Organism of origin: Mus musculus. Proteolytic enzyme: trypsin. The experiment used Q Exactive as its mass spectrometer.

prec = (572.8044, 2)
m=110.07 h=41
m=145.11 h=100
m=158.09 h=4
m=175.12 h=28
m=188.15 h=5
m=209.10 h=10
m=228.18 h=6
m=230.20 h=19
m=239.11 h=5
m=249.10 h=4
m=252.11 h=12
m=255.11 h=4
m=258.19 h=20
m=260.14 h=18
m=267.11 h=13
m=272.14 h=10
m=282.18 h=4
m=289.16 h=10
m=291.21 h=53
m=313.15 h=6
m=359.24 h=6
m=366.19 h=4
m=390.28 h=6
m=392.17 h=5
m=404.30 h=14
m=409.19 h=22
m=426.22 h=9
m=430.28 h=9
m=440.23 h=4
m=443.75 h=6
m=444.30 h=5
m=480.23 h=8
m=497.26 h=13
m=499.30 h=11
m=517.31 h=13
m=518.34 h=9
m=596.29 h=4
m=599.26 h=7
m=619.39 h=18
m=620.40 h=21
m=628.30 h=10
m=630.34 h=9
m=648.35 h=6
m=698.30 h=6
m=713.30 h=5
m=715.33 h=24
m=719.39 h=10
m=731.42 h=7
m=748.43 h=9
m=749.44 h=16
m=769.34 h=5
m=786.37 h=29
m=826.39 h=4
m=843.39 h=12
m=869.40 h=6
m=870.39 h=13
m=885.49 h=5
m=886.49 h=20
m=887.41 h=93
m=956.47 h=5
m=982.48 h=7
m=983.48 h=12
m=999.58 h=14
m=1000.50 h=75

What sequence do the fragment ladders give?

Charge 2+ and m/z 572.8044 put the neutral mass of the precursor at 1143.594 Da.

y ions: C-terminus first, starting mass water plus a proton (19.018):
y1 175.12: +156.10 = R
y2 289.16: +114.04 = N
y3 426.22: +137.06 = H
y4 497.26: +71.04 = A
y5 628.30: +131.04 = M
y6 715.33: +87.03 = S
y7 786.37: +71.04 = A
y8 887.41: +101.04 = T
Step from the final y ion to the whole peptide (MH+): 257.19 = L/I with the terminal +144.10

Here is the b series, read from the N-terminus and starting from a proton (1.007):
b1 258.19: +257.18 = L/I with the terminal +144.10
b2 359.24: +101.05 = T
b3 430.28: +71.04 = A
b4 517.31: +87.03 = S
b5 648.35: +131.04 = M
b6 719.39: +71.04 = A
Delta mass, final b ion to full peptide (MH+ minus water): 407.20 = a gap (residues unknown)

Matched peptide: (+144.10)-ITASMAHNR. Calculated mass: 1143.594 Da. Telling L from I takes more than these masses.

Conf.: confident
Identified fragments: 110.07 (H immonium), 145.11 (tag ion), 158.09 (y1-17), 175.12 (y1), 209.10 (internal AH), 230.20 (a1), 252.11 (internal HN), 258.19 (b1), 272.14 (y2-17), 289.16 (y2), 359.24 (b2), 409.19 (y3-17), 426.22 (y3), 430.28 (b3), 480.23 (y4-17), 497.26 (y4), 499.30 (b4-18), 517.31 (b4), 628.30 (y5), 630.34 (b5-18), 648.35 (b5), 698.30 (y6-17), 715.33 (y6), 719.39 (b6), 769.34 (y7-17), 786.37 (y7), 869.40 (y8-18), 870.39 (y8-17), 887.41 (y8)